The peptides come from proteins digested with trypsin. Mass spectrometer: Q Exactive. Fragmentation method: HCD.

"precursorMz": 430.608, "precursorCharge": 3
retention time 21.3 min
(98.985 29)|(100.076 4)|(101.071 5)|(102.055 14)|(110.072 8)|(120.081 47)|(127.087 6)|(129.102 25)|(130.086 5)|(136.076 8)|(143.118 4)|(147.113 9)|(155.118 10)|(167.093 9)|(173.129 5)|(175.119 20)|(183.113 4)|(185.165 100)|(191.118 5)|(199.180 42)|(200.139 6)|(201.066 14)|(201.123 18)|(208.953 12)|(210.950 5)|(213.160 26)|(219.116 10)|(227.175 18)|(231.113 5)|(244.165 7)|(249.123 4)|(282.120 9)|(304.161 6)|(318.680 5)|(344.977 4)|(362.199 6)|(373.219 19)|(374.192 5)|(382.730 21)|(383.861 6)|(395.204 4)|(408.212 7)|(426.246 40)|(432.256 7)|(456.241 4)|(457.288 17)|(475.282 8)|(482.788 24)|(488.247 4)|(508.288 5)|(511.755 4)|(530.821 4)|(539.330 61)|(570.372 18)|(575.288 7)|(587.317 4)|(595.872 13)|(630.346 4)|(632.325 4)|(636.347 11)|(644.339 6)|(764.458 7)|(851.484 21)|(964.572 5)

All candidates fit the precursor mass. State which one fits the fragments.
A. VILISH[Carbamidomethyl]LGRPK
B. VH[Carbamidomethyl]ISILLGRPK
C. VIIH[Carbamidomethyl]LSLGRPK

A fits best.

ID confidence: highly likely
Labelled peaks: 147.113: y1+, 244.165: y2+, 457.288: y4+, 570.372: y5+, 764.458: y6+, 382.730: y6++, 851.484: y7+, 426.246: y7++, 964.572: y8+, 482.788: y8++, 539.330: y9++, 595.872: y10++, 213.160: b2+, 129.102: y1-H2O+, 130.086: y1-NH3+, 530.821: y9-NH3++, 185.165: a2+, 173.129: internal-IS-CO, 183.113: internal-IS-H2O, 199.180: internal-IL-CO, 201.123: internal-IS, 227.175: internal-IL, 282.120: internal-SH[Carbamidomethyl], 395.204: internal-ISH[Carbamidomethyl], 508.288: internal-LISH[Carbamidomethyl], 110.072: imm H